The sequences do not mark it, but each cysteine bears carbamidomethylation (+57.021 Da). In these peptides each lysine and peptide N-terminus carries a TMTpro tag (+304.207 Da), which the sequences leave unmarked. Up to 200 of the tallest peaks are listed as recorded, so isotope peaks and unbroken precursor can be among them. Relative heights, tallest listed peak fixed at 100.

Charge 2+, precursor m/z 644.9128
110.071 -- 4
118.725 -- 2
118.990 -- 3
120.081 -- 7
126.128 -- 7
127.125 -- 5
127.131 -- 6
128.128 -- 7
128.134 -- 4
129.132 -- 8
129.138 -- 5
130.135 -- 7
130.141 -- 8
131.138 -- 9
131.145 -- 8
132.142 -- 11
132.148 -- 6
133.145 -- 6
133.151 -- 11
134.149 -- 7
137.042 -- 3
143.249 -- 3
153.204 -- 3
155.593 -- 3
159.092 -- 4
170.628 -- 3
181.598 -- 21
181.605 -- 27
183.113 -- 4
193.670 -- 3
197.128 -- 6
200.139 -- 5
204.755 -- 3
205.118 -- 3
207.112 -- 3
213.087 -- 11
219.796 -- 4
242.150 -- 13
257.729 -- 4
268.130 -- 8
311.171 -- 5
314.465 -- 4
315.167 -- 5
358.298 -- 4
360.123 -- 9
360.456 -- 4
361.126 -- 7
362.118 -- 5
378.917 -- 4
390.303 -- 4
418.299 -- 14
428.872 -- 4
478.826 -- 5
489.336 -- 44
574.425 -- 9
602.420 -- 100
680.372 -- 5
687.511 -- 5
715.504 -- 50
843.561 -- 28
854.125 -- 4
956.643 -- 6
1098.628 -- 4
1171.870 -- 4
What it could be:
#1 LALIQLQVS, probability 99%
Bonds covered: 7 of 8 | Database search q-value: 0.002 | Source protein: Omega-amidase NIT2 (Nit2, Q9JHW2) | Organism: Mus musculus | Peptide ends: one end was not made by the enzyme | Stretches of unproven order: V8-S9
Explained peaks:
* 126.128 = reporter
* 127.125 = reporter
* 127.131 = reporter
* 128.128 = reporter
* 128.134 = reporter
* 129.132 = reporter
* 129.138 = reporter
* 130.135 = reporter
* 130.141 = reporter
* 131.138 = reporter
* 131.145 = reporter
* 132.142 = reporter
* 132.148 = reporter
* 133.145 = reporter
* 133.151 = reporter
* 134.149 = reporter
* 205.118 = y2+
* 242.150 = IQ internal
* 315.167 = y3-H2O+
* 390.303 = a1+
* 418.299 = b1+
* 489.336 = b2+
* 574.425 = a3+
* 602.420 = b3+
* 687.511 = a4+
* 715.504 = b4+
* 843.561 = b5+
* 956.643 = b6+

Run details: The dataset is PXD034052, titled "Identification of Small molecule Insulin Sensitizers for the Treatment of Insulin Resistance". The specimen is from Mus musculus. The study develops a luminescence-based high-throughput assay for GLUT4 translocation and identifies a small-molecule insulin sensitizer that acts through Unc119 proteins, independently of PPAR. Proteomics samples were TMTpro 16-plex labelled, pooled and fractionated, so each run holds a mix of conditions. Recorded for this sample: multiplex: pooled TMTpro-16plex channels of mixed experimental conditions. Protease used: trypsin. Instrument and fragmentation method: Orbitrap Eclipse, HCD.